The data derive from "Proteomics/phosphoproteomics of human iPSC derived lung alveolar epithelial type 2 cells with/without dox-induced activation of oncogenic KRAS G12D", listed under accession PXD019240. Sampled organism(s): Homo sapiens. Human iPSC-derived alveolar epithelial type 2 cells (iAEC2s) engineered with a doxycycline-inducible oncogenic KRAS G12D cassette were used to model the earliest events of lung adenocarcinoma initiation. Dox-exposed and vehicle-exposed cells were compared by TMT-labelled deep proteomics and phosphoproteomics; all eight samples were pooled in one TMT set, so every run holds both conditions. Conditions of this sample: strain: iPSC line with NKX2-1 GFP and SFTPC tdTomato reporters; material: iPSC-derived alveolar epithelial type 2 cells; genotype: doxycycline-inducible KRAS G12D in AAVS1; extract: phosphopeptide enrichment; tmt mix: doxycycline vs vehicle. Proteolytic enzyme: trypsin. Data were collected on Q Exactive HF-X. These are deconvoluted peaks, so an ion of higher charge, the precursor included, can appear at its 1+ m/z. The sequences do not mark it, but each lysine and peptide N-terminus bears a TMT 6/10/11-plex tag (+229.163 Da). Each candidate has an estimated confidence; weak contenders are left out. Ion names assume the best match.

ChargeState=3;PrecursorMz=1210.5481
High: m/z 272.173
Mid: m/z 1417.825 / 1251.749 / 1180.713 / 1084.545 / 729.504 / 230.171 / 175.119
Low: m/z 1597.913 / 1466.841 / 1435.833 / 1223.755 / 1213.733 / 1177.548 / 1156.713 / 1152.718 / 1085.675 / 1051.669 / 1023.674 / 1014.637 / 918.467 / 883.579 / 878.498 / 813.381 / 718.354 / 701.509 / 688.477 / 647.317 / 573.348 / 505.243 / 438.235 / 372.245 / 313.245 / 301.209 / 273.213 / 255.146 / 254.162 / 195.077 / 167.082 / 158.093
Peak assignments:
y1-NH3: 158.093
y1: 175.119
cleaved tag: 230.171
y2-H2O: 254.162
y2-NH3: 255.146
y2: 272.173
a1: 273.213
b1: 301.209
b2: 372.245
int(PPATA): 438.235
y5: 647.317
a3: 701.509
y6: 718.354
b3: 729.504
b5: 883.579
a7: 1023.674
b7: 1051.669
y10: 1084.545
a8: 1152.718
b8: 1180.713
a9: 1223.755
b9: 1251.749
b11-H2O: 1417.825
b11: 1435.833
Top candidate: AAKPGPAEAPSPTAS(ph)PS(ph)GDAS(ph)PPATAPYDPR, probability 0.25; else AAKPGPAEAPSPT(ph)AS(ph)PSGDAS(ph)PPATAPYDPR, probability 0.20; else AAKPGPAEAPS(ph)PTAS(ph)PSGDAS(ph)PPATAPYDPR, probability 0.20; else AAKPGPAEAPSPT(ph)ASPS(ph)GDAS(ph)PPATAPYDPR, probability 0.05